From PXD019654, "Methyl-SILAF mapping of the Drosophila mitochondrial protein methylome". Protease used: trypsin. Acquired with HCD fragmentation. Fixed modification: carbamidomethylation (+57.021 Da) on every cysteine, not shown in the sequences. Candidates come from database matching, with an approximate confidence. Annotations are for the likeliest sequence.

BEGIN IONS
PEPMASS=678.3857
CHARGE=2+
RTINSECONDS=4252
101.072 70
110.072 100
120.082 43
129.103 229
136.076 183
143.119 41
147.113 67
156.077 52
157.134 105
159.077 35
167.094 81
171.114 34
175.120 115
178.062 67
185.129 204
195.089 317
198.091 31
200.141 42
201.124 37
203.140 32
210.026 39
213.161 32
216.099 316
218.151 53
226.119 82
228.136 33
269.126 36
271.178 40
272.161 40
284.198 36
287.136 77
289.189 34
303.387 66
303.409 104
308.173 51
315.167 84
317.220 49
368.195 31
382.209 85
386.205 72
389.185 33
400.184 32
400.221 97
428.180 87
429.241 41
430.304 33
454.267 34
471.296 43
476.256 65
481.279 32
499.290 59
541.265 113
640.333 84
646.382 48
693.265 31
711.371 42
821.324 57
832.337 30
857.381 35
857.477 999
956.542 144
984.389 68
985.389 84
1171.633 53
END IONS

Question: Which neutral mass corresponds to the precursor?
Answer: 1354.757 Da, which is the difference m/z − 1.00728 multiplied by 2.

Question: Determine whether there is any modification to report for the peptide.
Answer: Negative.

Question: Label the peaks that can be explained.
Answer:
147.11	y(1)+
218.15	y(2)+
317.22	y(3)+
430.30	y(4)+
646.38	y(6)+
857.48	y(8)+
429.24	y(8)++
956.54	y(9)+
1171.63	y(11)+
185.13	b(2)+
272.16	b(3)+
400.22	b(4)+
499.29	b(5)+
129.10	y(1)-H2O+
200.14	y(2)-H2O+
201.12	y(2)-NH3+
382.21	b(4)-H2O+
481.28	b(5)-H2O+
157.13	a(2)+
471.30	a(5)+
269.13	internal ASQ-H2O
284.20	internal IVA
287.14	internal ASQ
315.17	internal SQV
386.21	internal ASQV
428.18	internal PNSE
541.27	internal PNSEI
640.33	internal PNSEIV
101.07	imm(Q)

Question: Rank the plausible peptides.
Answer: {"LASQVPNSEIVAK": "99%"}

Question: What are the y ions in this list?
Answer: y1, y2, y3, y4, y6, y8, y9 and y11.